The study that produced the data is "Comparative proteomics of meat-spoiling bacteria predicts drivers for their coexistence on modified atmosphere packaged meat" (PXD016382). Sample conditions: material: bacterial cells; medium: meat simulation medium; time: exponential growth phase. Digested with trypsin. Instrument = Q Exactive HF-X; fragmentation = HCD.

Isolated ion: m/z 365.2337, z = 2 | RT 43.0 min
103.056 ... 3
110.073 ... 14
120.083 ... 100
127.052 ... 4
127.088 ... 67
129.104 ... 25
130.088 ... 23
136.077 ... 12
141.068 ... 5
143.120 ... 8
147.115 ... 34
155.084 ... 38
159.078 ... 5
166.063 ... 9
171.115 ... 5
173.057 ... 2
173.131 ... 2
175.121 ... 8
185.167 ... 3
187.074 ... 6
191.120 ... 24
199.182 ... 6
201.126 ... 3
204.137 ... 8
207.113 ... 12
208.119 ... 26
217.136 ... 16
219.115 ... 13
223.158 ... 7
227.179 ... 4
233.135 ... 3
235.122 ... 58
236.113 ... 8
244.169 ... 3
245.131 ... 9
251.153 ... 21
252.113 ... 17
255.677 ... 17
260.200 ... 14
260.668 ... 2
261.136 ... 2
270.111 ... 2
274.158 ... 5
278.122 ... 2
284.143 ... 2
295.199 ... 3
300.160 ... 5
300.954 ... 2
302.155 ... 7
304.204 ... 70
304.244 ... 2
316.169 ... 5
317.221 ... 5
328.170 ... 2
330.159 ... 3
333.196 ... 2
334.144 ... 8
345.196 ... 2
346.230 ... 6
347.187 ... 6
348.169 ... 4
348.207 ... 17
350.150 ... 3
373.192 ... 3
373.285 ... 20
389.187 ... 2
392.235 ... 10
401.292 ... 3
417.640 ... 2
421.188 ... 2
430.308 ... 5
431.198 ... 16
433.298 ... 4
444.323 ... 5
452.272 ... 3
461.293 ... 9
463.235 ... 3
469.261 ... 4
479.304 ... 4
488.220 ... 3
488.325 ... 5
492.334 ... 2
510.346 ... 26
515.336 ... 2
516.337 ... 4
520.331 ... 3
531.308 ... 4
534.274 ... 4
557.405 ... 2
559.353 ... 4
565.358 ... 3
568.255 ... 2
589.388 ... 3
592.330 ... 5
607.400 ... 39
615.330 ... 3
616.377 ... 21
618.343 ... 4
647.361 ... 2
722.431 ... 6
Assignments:
mz,ion
147.115,y1
204.137,y2
317.221,y3
430.308,y4
559.353,y5
616.377,y6
171.115,b2
300.160,b3
129.104,y1-H2O
130.088,y1-NH3
143.120,a2
Peptide: LGELLGK 0.90
Modifications: none
Chemical formula: C33H60N8O10
Theoretical neutral mass: 728.4432 Da
Error: +13.2 ppm
Explained intensity: 14%
Measured neutral mass: 728.453 Da
Probable second peptide in the scan: GPFADPHLLK [z=3] - b2 155.084, y2 260.200, b3 302.155, b4 373.192, y3 373.285, b5 488.220, y4 510.346, y5 607.400, y6 722.431